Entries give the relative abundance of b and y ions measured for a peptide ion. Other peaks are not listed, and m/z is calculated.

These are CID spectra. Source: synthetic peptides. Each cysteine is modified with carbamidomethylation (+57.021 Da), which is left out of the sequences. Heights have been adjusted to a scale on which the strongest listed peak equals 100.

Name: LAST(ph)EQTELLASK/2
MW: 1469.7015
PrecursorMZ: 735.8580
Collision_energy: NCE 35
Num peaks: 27
234.145 22 y(2)
272.160 11 b(3)
305.182 64 y(3)
381.224 2 y(7)(2+)
418.266 59 y(4)
445.253 4 y(8)(2+)
453.174 6 b(4)
509.774 8 y(9)(2+)
531.350 60 y(5)
582.217 24 b(5)
600.281 12 y(10)(2+)
643.797 32 y(11)(2+)
660.393 53 y(6)
679.316 49 y(12)(2+)
710.276 33 b(6)
761.440 88 y(7)
811.323 8 b(7)
889.499 100 y(8)
940.366 10 b(8)
1018.542 58 y(9)
1053.450 19 b(9)
1166.534 26 b(10)
1199.556 11 y(10)
1237.571 21 b(11)
1286.588 23 y(11)
1324.603 5 b(12)
1357.625 2 y(12)

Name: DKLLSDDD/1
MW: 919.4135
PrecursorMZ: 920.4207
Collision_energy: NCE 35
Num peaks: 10
357.213 14 b(3)
364.099 2 y(3)
451.131 7 y(4)
470.297 58 b(4)
557.329 24 b(5)
564.215 30 y(5)
672.356 68 b(6)
677.299 49 y(6)
787.383 100 b(7)
805.394 67 y(7)

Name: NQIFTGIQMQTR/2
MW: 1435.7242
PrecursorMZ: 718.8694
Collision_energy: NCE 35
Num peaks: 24
243.109 24 b(2)
276.167 10 y(2)
356.193 38 b(3)
388.708 1 y(6)(2+)
404.225 11 y(3)
467.742 2 y(8)(2+)
503.261 14 b(4)
535.266 30 y(4)
541.277 2 y(9)(2+)
597.819 6 y(10)(2+)
604.309 14 b(5)
661.330 10 b(6)
661.848 6 y(11)(2+)
663.324 48 y(5)
774.414 20 b(7)
776.408 13 y(6)
833.430 50 y(7)
902.473 14 b(8)
934.477 61 y(8)
1033.514 10 b(9)
1081.546 100 y(9)
1161.572 13 b(10)
1194.630 51 y(10)
1262.620 9 b(11)

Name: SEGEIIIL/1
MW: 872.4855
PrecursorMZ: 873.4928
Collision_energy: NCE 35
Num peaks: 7
358.270 1 y(3)
403.146 5 b(4)
471.354 5 y(4)
516.230 19 b(5)
629.314 84 b(6)
657.418 2 y(6)
742.398 100 b(7)

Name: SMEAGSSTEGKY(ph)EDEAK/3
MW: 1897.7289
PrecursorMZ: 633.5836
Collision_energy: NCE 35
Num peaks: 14
219.080 6 b(2)
348.122 4 b(3)
419.159 4 b(4)
462.219 1 y(4)
510.208 1 y(8)(2+)
625.253 3 y(10)(2+)
668.769 3 y(11)(2+)
712.285 3 y(12)(2+)
740.796 29 y(13)(2+)
776.314 32 y(14)(2+)
776.779 9 b(14)(2+)
841.300 100 b(15)(2+)
876.819 1 b(16)(2+)
906.356 1 y(16)(2+)

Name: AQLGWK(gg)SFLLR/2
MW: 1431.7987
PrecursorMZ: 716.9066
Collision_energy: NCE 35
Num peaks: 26
288.203 11 y(2)
313.187 8 b(3)
370.208 3 b(4)
399.716 3 b(6)(2+)
401.287 10 y(3)
439.266 7 y(6)(2+)
443.233 10 b(7)(2+)
516.767 2 b(8)(2+)
532.306 9 y(7)(2+)
548.355 13 y(4)
556.288 12 b(5)
560.817 14 y(8)(2+)
573.309 5 b(9)(2+)
617.359 100 y(9)(2+)
629.851 6 b(10)(2+)
635.388 55 y(5)
681.388 12 y(10)(2+)
798.426 19 b(6)
877.525 34 y(6)
885.458 6 b(7)
1032.526 6 b(8)
1063.605 18 y(7)
1120.626 55 y(8)
1145.610 10 b(9)
1233.710 17 y(9)
1258.694 11 b(10)

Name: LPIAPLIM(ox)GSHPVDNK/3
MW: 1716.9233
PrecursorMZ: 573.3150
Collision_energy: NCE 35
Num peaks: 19
211.144 8 b(2)
261.156 17 y(2)
324.228 5 b(3)
376.183 2 y(3)
395.265 13 b(4)
427.212 1 y(8)(2+)
500.729 2 y(9)(2+)
557.271 5 y(10)(2+)
605.402 2 b(6)
613.814 1 y(11)(2+)
662.340 100 y(12)(2+)
671.881 1 b(13)(2+)
697.858 58 y(13)(2+)
718.486 2 b(7)
729.395 56 b(14)(2+)
754.401 61 y(14)(2+)
786.416 2 b(15)(2+)
802.927 14 y(15)(2+)
853.416 2 y(8)

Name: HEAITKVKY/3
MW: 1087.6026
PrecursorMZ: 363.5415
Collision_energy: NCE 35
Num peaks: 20
182.081 25 y(1)
267.109 18 b(2)
269.173 5 y(4)(2+)
276.642 4 b(5)(2+)
310.176 7 y(2)
319.697 29 y(5)(2+)
338.146 18 b(3)
340.690 2 b(6)(2+)
376.239 3 y(6)(2+)
390.224 5 b(7)(2+)
409.245 21 y(3)
411.758 7 y(7)(2+)
451.230 28 b(4)
454.272 100 b(8)(2+)
476.279 10 y(8)(2+)
537.340 15 y(4)
552.278 7 b(5)
638.387 9 y(5)
680.373 4 b(6)
779.441 4 b(7)

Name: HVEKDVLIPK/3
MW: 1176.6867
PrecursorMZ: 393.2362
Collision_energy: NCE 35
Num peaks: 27
147.113 17 y(1)
183.592 2 b(3)(2+)
235.670 1 y(4)(2+)
237.135 42 b(2)
244.166 100 y(2)
247.640 4 b(4)(2+)
285.205 7 y(5)(2+)
305.153 65 b(5)(2+)
342.718 3 y(6)(2+)
354.687 88 b(6)(2+)
357.250 56 y(3)
366.177 14 b(3)
406.766 7 y(7)(2+)
411.229 32 b(7)(2+)
467.771 43 b(8)(2+)
470.334 95 y(4)
471.287 44 y(8)(2+)
494.272 40 b(4)
516.298 39 b(9)(2+)
520.821 32 y(9)(2+)
569.402 36 y(5)
609.299 14 b(5)
684.429 16 y(6)
708.367 4 b(6)
812.524 1 y(7)
821.452 7 b(7)
934.536 5 b(8)

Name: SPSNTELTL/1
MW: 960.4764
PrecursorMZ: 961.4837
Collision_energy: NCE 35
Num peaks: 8
386.167 4 b(4)
487.215 7 b(5)
576.324 2 y(5)
616.257 37 b(6)
690.367 6 y(6)
729.341 65 b(7)
777.399 19 y(7)
830.389 100 b(8)